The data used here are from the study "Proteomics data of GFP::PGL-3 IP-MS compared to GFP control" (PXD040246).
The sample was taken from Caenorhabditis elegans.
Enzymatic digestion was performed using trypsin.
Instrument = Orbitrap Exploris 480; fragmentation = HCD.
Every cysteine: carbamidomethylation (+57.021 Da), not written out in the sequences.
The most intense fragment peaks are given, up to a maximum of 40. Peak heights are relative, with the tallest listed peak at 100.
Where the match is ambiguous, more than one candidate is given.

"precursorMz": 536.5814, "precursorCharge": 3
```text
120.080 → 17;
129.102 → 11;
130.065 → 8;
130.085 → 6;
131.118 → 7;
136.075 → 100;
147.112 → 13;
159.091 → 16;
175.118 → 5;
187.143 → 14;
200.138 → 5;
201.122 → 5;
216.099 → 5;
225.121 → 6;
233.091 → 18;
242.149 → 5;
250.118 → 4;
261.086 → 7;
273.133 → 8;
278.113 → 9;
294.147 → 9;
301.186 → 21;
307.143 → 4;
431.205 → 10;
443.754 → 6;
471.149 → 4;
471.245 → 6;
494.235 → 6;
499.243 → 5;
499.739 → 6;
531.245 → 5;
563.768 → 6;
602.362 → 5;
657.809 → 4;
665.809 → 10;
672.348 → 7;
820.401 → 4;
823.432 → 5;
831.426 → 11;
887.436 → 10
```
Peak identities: y1-H2O at 129.102 | y1-NH3 at 130.085 | immonium Y at 136.075 | y1 at 147.112 | immonium W at 159.091 | internal QS at 216.099 | internal QL at 242.149 | a2 at 250.118 | b2-NH3 at 261.086 | b2 at 278.113 | y2 at 294.147 | y3 at 431.205 | y8-H2O 2+ at 499.243 | y8-NH3 2+ at 499.739 | y9-H2O 2+ at 563.768 | y10 2+ at 665.809 | y5 at 672.348 | y7 at 887.436
Rank 1: YNWEQSQLQHM[+15.9949]K
Assignment confidence: 99%
Modifications: oxidation on M11 | Elemental formula: C70H102N20O22S | Mass error: +1.6 ppm | Explained intensity: 58% | Backbone bonds with an ion: 6 of 11 | Order taken from the database: Y1-N2, W3-Q5, S6-Q7, L8-Q9